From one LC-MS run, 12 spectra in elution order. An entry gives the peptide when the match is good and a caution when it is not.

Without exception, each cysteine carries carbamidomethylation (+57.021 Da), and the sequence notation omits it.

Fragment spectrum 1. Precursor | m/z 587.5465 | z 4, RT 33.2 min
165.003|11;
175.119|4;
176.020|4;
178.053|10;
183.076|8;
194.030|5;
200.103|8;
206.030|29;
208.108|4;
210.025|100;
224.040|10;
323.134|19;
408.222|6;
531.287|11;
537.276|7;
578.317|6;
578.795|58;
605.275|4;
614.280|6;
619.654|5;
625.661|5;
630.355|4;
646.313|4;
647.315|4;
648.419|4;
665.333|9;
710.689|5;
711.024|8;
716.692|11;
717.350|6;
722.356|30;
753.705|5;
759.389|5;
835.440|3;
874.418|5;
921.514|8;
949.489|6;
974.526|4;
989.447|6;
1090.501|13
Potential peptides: {"AQGTDVRPVPVHTDDEVGEVAR": 0.90}
Molecular formula: C98H159N31O36
Backbone bonds with an ion: 10 of 21
Precursor neutral mass: 2346.157 Da
Assignments:
165.003|11 <?>;
175.119|4 <y1>;
176.020|4 <?>;
178.053|10 <?>;
183.076|8 <b2-NH3>;
194.030|5 <?>;
200.103|8 <b2>;
206.030|29 <?>;
208.108|4 <?>;
210.025|100 <?>;
224.040|10 <?>;
323.134|19 <?>;
408.222|6 <?>;
531.287|11 <y5>;
537.276|7 <?>;
578.317|6 <?>;
578.795|58 <?>;
605.275|4 <y11-H2O++>;
614.280|6 <y11++>;
619.654|5 <?>;
625.661|5 <y17+++>;
630.355|4 <y6>;
646.313|4 <?>;
647.315|4 <?>;
648.419|4 <?>;
665.333|9 <?>;
710.689|5 <?>;
711.024|8 <?>;
716.692|11 <y20+++>;
717.350|6 <?>;
722.356|30 <?>;
753.705|5 <?>;
759.389|5 <y7>;
835.440|3 <?>;
874.418|5 <y8>;
921.514|8 <?>;
949.489|6 <?>;
974.526|4 <?>;
989.447|6 <y9>;
1090.501|13 <y10>
Probably mixed in: QPNLGGAGGFTR/2 at m/z 587.80, with y5 537.276, y7 665.333, y8 722.356, y9 835.440

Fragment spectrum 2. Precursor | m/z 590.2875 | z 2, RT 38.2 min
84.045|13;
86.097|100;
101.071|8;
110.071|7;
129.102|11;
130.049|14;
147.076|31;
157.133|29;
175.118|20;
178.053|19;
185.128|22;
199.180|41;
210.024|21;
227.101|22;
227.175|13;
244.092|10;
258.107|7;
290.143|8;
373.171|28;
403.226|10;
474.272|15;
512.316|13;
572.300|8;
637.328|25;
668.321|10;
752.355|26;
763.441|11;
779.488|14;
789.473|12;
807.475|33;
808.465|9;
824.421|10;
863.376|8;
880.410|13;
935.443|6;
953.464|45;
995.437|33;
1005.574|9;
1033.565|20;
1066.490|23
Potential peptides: {"LADQDYALDR": 0.99}
Molecular formula: C50H78N14O19
Backbone bonds with an ion: 9 of 9
Precursor neutral mass: 1178.560 Da
Assignments:
84.045|13 <Q-NH3 immonium>;
86.097|100 <L/I immonium>;
101.071|8 <Q immonium>;
110.071|7 <?>;
129.102|11 <?>;
130.049|14 <?>;
147.076|31 <?>;
157.133|29 <a2>;
175.118|20 <y1>;
178.053|19 <?>;
185.128|22 <b2>;
199.180|41 <?>;
210.024|21 <?>;
227.101|22 <?>;
227.175|13 <?>;
244.092|10 <int. DQ>;
258.107|7 <?>;
290.143|8 <y2>;
373.171|28 <?>;
403.226|10 <y3>;
474.272|15 <y4>;
512.316|13 <?>;
572.300|8 <?>;
637.328|25 <y5>;
668.321|10 <?>;
752.355|26 <y6>;
763.441|11 <?>;
779.488|14 <?>;
789.473|12 <?>;
807.475|33 <?>;
808.465|9 <?>;
824.421|10 <?>;
863.376|8 <y7-NH3>;
880.410|13 <y7>;
935.443|6 <?>;
953.464|45 <?>;
995.437|33 <y8>;
1005.574|9 <?>;
1033.565|20 <?>;
1066.490|23 <y9>
Probably mixed in: LLERPPTPEQ/2 at m/z 590.32, with y1 147.076, b2 227.175, y3 373.171, b4 512.316, y6 668.321, b7 807.475, y7 824.421, y8 953.464, b9 1033.565

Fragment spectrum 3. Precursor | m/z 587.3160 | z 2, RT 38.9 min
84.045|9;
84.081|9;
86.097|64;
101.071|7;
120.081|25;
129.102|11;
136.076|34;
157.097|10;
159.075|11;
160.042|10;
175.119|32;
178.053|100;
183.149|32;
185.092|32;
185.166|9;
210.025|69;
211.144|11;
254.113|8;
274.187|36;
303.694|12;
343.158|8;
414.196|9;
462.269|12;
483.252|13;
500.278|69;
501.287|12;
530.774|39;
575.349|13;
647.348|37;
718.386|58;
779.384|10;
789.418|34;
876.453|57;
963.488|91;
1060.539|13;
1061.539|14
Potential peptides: {"LPSSAAFPEVR": 0.99}
Molecular formula: C53H84N14O16
Backbone bonds with an ion: 9 of 10
Precursor neutral mass: 1172.617 Da
Assignments:
84.045|9 <E-H2O immonium>;
84.081|9 <?>;
86.097|64 <L/I immonium>;
101.071|7 <?>;
120.081|25 <F immonium>;
129.102|11 <?>;
136.076|34 <?>;
157.097|10 <int. PS-CO>;
159.075|11 <int. SA>;
160.042|10 <?>;
175.119|32 <y1>;
178.053|100 <?>;
183.149|32 <a2>;
185.092|32 <int. PS>;
185.166|9 <?>;
210.025|69 <?>;
211.144|11 <b2>;
254.113|8 <?>;
274.187|36 <y2>;
303.694|12 <?>;
343.158|8 <int. PSSA>;
414.196|9 <int. PSSAA>;
462.269|12 <?>;
483.252|13 <y4-NH3>;
500.278|69 <y4>;
501.287|12 <?>;
530.774|39 <y10++>;
575.349|13 <?>;
647.348|37 <y5>;
718.386|58 <y6>;
779.384|10 <?>;
789.418|34 <y7>;
876.453|57 <y8>;
963.488|91 <y9>;
1060.539|13 <y10>;
1061.539|14 <y10 isotope>

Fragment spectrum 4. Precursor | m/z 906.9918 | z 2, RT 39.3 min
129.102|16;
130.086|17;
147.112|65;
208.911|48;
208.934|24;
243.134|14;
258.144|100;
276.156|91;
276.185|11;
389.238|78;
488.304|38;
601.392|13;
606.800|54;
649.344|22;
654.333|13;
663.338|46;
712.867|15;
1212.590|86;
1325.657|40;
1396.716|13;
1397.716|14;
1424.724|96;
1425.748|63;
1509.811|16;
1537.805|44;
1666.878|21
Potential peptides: {"TSTGPADRPLTDIVIEK": 0.90}
Molecular formula: C78H133N21O28
Backbone bonds with an ion: 5 of 16
Precursor neutral mass: 1811.969 Da
Assignments:
129.102|16 <y1-H2O>;
130.086|17 <y1-NH3>;
147.112|65 <y1>;
208.911|48 <?>;
208.934|24 <?>;
243.134|14 <int. IE>;
258.144|100 <y2-H2O>;
276.156|91 <y2>;
276.185|11 <?>;
389.238|78 <y3>;
488.304|38 <y4>;
601.392|13 <y5>;
606.800|54 <b12++>;
649.344|22 <?>;
654.333|13 <b13-H2O++>;
663.338|46 <b13++>;
712.867|15 <b14++>;
1212.590|86 <b12>;
1325.657|40 <b13>;
1396.716|13 <?>;
1397.716|14 <?>;
1424.724|96 <b14>;
1425.748|63 <?>;
1509.811|16 <?>;
1537.805|44 <b15>;
1666.878|21 <b16>

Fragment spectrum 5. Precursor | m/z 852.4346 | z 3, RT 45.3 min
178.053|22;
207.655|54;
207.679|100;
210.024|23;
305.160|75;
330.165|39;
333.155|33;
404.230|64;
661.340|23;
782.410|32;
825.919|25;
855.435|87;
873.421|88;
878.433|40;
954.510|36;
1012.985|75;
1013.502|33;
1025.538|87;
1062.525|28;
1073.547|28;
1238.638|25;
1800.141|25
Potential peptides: {"AGGFVVTGTDSPLDNVAVSTHQNLR": 0.90}
Molecular formula: C109H175N33O38
Backbone bonds with an ion: 10 of 24
Precursor neutral mass: 2554.282 Da
Assignments:
178.053|22 <?>;
207.655|54 <?>;
207.679|100 <?>;
210.024|23 <?>;
305.160|75 <a4>;
330.165|39 <?>;
333.155|33 <b4>;
404.230|64 <?>;
661.340|23 <?>;
782.410|32 <y14++>;
825.919|25 <y15++>;
855.435|87 <y7>;
873.421|88 <?>;
878.433|40 <?>;
954.510|36 <y8>;
1012.985|75 <y19++>;
1013.502|33 <b21++>;
1025.538|87 <y9>;
1062.525|28 <y20++>;
1073.547|28 <?>;
1238.638|25 <y11>;
1800.141|25 <?>

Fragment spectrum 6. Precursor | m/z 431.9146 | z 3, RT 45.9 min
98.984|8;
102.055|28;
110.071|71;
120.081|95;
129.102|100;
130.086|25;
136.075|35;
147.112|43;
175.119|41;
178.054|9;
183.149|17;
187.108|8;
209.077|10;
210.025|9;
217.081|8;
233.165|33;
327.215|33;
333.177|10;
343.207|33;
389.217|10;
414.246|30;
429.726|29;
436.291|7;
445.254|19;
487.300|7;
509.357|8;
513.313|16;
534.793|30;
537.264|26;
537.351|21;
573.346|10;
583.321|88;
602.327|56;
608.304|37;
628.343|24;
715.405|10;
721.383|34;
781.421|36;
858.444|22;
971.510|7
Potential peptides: {"KPPIHLAGFGEK": 0.99}
Molecular formula: C61H96N16O15
Backbone bonds with an ion: 8 of 11
Precursor neutral mass: 1292.722 Da
Assignments:
98.984|8 <?>;
102.055|28 <E immonium>;
110.071|71 <H immonium>;
120.081|95 <F immonium>;
129.102|100 <y1-H2O>;
130.086|25 <y1-NH3>;
136.075|35 <?>;
147.112|43 <y1>;
175.119|41 <?>;
178.054|9 <?>;
183.149|17 <?>;
187.108|8 <?>;
209.077|10 <?>;
210.025|9 <?>;
217.081|8 <?>;
233.165|33 <?>;
327.215|33 <?>;
333.177|10 <y3>;
343.207|33 <?>;
389.217|10 <y11+++>;
414.246|30 <?>;
429.726|29 <y8++>;
436.291|7 <b4>;
445.254|19 <int. PPIH>;
487.300|7 <?>;
509.357|8 <?>;
513.313|16 <?>;
534.793|30 <y10++>;
537.264|26 <y5>;
537.351|21 <?>;
573.346|10 <b5>;
583.321|88 <y11++>;
602.327|56 <?>;
608.304|37 <y6>;
628.343|24 <?>;
715.405|10 <?>;
721.383|34 <y7>;
781.421|36 <?>;
858.444|22 <y8>;
971.510|7 <?>

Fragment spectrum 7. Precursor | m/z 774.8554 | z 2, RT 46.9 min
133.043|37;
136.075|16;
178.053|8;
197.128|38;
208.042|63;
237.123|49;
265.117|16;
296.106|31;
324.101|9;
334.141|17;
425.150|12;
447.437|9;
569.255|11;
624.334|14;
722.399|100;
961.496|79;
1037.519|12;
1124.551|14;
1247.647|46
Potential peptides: {"TYCYPGGLEDFVK": 0.90}
Molecular formula: C71H101N15O22S
Backbone bonds with an ion: 3 of 12
Precursor neutral mass: 1547.696 Da
Assignments:
133.043|37 <C(cam) immonium>;
136.075|16 <Y immonium>;
178.053|8 <?>;
197.128|38 <?>;
208.042|63 <?>;
237.123|49 <a2>;
265.117|16 <b2>;
296.106|31 <?>;
324.101|9 <?>;
334.141|17 <?>;
425.150|12 <b3>;
447.437|9 <?>;
569.255|11 <int. PGGLED>;
624.334|14 <?>;
722.399|100 <?>;
961.496|79 <y9>;
1037.519|12 <?>;
1124.551|14 <y10>;
1247.647|46 <?>

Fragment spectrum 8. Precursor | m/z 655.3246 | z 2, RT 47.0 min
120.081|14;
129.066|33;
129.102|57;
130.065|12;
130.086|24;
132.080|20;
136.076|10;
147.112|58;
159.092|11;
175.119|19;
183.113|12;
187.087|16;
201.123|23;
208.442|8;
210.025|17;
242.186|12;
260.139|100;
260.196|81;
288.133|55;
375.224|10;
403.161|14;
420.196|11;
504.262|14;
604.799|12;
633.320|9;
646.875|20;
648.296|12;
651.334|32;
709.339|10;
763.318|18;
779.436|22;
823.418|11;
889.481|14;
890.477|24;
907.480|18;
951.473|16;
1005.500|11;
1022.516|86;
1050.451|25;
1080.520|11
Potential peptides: {"TWDQKFEDLK": 0.99}
Molecular formula: C60H88N14O19
Backbone bonds with an ion: 9 of 9
Precursor neutral mass: 1308.635 Da
Assignments:
120.081|14 <F immonium>;
129.066|33 <?>;
129.102|57 <y1-H2O>;
130.065|12 <?>;
130.086|24 <y1-NH3>;
132.080|20 <?>;
136.076|10 <?>;
147.112|58 <y1>;
159.092|11 <W immonium>;
175.119|19 <?>;
183.113|12 <?>;
187.087|16 <?>;
201.123|23 <?>;
208.442|8 <?>;
210.025|17 <?>;
242.186|12 <y2-H2O>;
260.139|100 <a2>;
260.196|81 <y2>;
288.133|55 <b2>;
375.224|10 <y3>;
403.161|14 <b3>;
420.196|11 <?>;
504.262|14 <y4>;
604.799|12 <y9++>;
633.320|9 <y5-H2O>;
646.875|20 <?>;
648.296|12 <?>;
651.334|32 <y5>;
709.339|10 <?>;
763.318|18 <?>;
779.436|22 <y6>;
823.418|11 <?>;
889.481|14 <y7-H2O>;
890.477|24 <?>;
907.480|18 <y7>;
951.473|16 <?>;
1005.500|11 <y8-NH3>;
1022.516|86 <y8>;
1050.451|25 <b8>;
1080.520|11 <?>

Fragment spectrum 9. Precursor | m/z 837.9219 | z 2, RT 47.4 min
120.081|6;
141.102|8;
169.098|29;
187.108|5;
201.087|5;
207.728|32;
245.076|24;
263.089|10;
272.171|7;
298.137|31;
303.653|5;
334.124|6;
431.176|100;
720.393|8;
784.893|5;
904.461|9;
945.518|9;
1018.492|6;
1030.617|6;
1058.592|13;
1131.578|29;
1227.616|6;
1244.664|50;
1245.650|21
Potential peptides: {"GEPQIEHLNLLPAED": 0.90}
Molecular formula: C73H115N19O26
Backbone bonds with an ion: 6 of 14
Precursor neutral mass: 1673.829 Da
Assignments:
120.081|6 <?>;
141.102|8 <int. PA-CO>;
169.098|29 <int. PA>;
187.108|5 <?>;
201.087|5 <int. AE>;
207.728|32 <?>;
245.076|24 <y2-H2O>;
263.089|10 <y2>;
272.171|7 <?>;
298.137|31 <int. PAE>;
303.653|5 <?>;
334.124|6 <y3>;
431.176|100 <y4>;
720.393|8 <?>;
784.893|5 <?>;
904.461|9 <b8>;
945.518|9 <?>;
1018.492|6 <b9>;
1030.617|6 <?>;
1058.592|13 <?>;
1131.578|29 <b10>;
1227.616|6 <?>;
1244.664|50 <b11>;
1245.650|21 <y11-H2O>

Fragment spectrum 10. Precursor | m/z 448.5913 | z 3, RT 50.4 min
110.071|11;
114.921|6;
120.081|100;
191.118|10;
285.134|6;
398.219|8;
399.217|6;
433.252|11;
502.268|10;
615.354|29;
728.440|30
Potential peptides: {"FALFHILQAGAR": 0.90}
Molecular formula: C64H98N18O14
Backbone bonds with an ion: 4 of 11
Precursor neutral mass: 1342.752 Da
Assignments:
110.071|11 <H immonium>;
114.921|6 <?>;
120.081|100 <F immonium>;
191.118|10 <a2>;
285.134|6 <int. FH>;
398.219|8 <int. LFH>;
399.217|6 <?>;
433.252|11 <y8++>;
502.268|10 <y5>;
615.354|29 <y6>;
728.440|30 <y7>

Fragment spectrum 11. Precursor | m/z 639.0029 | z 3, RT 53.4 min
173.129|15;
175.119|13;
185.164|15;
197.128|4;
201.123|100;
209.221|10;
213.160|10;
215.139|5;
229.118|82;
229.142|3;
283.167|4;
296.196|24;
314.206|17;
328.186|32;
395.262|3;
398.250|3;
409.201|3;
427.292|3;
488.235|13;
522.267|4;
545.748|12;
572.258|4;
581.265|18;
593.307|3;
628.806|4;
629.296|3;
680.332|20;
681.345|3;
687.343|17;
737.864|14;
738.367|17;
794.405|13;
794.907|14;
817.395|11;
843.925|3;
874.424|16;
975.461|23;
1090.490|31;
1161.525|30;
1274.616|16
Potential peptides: {"DLVLTVLADTGHSAFAER": 0.99}
Molecular formula: C84H135N23O28
Backbone bonds with an ion: 14 of 17
Precursor neutral mass: 1913.987 Da
Assignments:
173.129|15 <?>;
175.119|13 <y1>;
185.164|15 <int. LV-CO>;
197.128|4 <int. LT-H2O>;
201.123|100 <a2>;
209.221|10 <?>;
213.160|10 <int. LV>;
215.139|5 <int. LT>;
229.118|82 <b2>;
229.142|3 <?>;
283.167|4 <?>;
296.196|24 <int. VLT-H2O>;
314.206|17 <int. VLT>;
328.186|32 <b3>;
395.262|3 <?>;
398.250|3 <?>;
409.201|3 <y7++>;
427.292|3 <int. LVLT>;
488.235|13 <y9++>;
522.267|4 <y4>;
545.748|12 <y10++>;
572.258|4 <y11-H2O++>;
581.265|18 <y11++>;
593.307|3 <y5>;
628.806|4 <y12-H2O++>;
629.296|3 <y12-NH3++>;
680.332|20 <y6>;
681.345|3 <?>;
687.343|17 <y13++>;
737.864|14 <y14++>;
738.367|17 <y14++ isotope>;
794.405|13 <y15++>;
794.907|14 <y15++ isotope>;
817.395|11 <y7>;
843.925|3 <?>;
874.424|16 <y8>;
975.461|23 <y9>;
1090.490|31 <y10>;
1161.525|30 <y11>;
1274.616|16 <y12>

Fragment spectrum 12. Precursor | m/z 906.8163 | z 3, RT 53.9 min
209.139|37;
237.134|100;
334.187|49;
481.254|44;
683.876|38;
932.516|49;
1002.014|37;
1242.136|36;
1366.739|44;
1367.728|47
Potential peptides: {"VHPVHFPLDYFPSHIDATFIPLR": 0.60, "something unlisted": 0.40}
Precursor neutral mass: 2717.427 Da
Assignments:
209.139|37 <a2>;
237.134|100 <b2>;
334.187|49 <b3>;
481.254|44 <int. PVHF>;
683.876|38 <y12++>;
932.516|49 <y8>;
1002.014|37 <?>;
1242.136|36 <?>;
1366.739|44 <y12>;
1367.728|47 <?>

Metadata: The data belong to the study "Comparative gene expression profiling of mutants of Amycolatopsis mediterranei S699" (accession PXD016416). The sample was taken from Amycolatopsis mediterranei S699. Sample details: material: cells. The peptides result from digestion with trypsin. MS/MS acquired on Q Exactive.